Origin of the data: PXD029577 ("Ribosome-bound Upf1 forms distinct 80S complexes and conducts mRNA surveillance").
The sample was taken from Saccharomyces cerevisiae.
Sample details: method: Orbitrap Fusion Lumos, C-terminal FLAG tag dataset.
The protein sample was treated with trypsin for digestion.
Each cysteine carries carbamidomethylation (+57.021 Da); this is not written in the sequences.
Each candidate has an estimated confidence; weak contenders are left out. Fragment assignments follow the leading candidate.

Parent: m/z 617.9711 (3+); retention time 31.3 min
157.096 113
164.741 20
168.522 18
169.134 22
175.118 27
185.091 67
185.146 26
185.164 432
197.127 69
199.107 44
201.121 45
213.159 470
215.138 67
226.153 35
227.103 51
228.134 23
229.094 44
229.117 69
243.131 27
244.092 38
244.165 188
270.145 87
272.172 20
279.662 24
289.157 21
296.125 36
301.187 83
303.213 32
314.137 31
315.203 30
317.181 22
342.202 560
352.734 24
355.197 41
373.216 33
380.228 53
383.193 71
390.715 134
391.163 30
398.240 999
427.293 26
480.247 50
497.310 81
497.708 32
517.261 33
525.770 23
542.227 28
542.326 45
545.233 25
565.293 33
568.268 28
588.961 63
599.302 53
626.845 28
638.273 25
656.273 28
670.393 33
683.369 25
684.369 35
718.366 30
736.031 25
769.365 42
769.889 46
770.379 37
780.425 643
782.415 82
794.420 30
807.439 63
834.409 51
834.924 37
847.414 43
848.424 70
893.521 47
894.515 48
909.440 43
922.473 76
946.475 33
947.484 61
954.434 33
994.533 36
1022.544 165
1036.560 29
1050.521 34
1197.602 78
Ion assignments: y2 +PK = 244.165; y3 +A = 315.203; y5 +LN = 542.326; y6 +Q = 670.393; y7 +H = 807.439; y8 +D = 922.473; y9 +Q = 1050.521; y9 2+ = 525.770; y10 +F = 1197.602; y10 2+ = 599.302; y13 2+ +NNI = 769.889; y14 2+ +E = 834.409; y15 3+ +P = 588.961; b2 +SP = 185.091; b3 +E = 314.137; b5 +NN = 542.227; b13 2+ = 769.365; y2-H2O = 226.153; y9-NH3 2+ = 517.261; b3-H2O = 296.125; b6-NH3 = 638.273; a2 = 157.096
Assignment: SPENNIFQDHQLNAPK (confidence 99%)
Precursor mass error: +0.2 ppm; Intensity explained: 18%; Backbone bonds with an ion: 12 of 15; Protein's organism: Saccharomyces cerevisiae; Neutral mass: 1850.891 Da; Order not fixed by the main ion series: L12-N13, P15-K16
Further peaks fit a co-eluting peptide: IVEIPGEVPPGK (2+), giving b2 = 213.159; y3 = 301.187; b3 = 342.202; y4 = 398.240; y5 = 497.310; y7 = 683.369; y8 = 780.425; y10 = 1022.544